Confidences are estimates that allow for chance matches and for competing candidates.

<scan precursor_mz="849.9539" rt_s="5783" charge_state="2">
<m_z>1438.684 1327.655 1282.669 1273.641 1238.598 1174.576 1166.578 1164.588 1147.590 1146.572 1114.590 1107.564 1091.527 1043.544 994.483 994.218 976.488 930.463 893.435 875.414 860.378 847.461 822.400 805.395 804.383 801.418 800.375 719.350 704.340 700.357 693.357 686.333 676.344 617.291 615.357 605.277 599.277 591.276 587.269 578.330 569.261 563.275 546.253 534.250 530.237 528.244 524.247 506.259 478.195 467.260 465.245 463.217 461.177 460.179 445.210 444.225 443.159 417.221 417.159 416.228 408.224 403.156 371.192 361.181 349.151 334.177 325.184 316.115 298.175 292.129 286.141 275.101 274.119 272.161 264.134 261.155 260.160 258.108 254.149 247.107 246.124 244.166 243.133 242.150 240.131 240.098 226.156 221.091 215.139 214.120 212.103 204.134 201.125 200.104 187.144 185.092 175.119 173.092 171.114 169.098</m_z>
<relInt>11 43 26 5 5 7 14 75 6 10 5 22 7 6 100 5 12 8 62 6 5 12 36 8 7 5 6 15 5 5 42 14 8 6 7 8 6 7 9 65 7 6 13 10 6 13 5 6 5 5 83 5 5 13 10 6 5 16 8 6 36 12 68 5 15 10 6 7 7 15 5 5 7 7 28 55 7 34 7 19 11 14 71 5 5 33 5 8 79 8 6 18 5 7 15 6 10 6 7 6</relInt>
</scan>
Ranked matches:
1. TLTTPAALEADLQQAR | very likely
Chemical formula: C72H123N21O26 | Calculated monoisotopic mass: 1697.8948 Da | Bond coverage: 8 of 15 | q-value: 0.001 | Protein: Transcriptional regulator, IclR family (Rmet_4394, Q1LF17) | Position in protein: 260-275 | Protein's organism: Cupriavidus metallidurans | Observed mass: 1697.893 Da | Order taken from the database: T1-L2, P5-A6, A10-D11, L12-A15
Assignments:
| m/z | ion |
|---|---|
| 175.119 | y1 +R |
| 615.357 | y5 |
| 801.418 | y7 +AD |
| 930.463 | y8 +E |
| 1043.544 | y9 +L |
| 1114.590 | y10 +A |
| 1282.669 | y12 +PA |
| 215.139 | b2 +TL |
| 298.175 | b3-H2O |
| 187.144 | a2 |
Likely co-fragmented peptide: IEQYGLTAEDLGFGGK, 2+, precursor 849.42. Ions: y2 204.134, b2 243.133, y3 261.155, b3 371.192, y4 408.224, y5 465.245, y6 578.330, b5 591.276, y7 693.357, y8 822.400, y9 893.435, y10 994.483, y11 1107.564, y12 1164.588, y13 1327.655

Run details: Species: Cupriavidus metallidurans CH34. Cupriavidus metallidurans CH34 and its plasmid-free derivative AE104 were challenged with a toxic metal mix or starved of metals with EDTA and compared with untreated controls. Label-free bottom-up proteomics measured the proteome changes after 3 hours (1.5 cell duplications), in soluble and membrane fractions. Experimental condition: medium: Tris-buffered mineral salt medium with sodium gluconate. Enzymatic digestion was performed using trypsin. Acquisition: HCD on Orbitrap Exploris 480.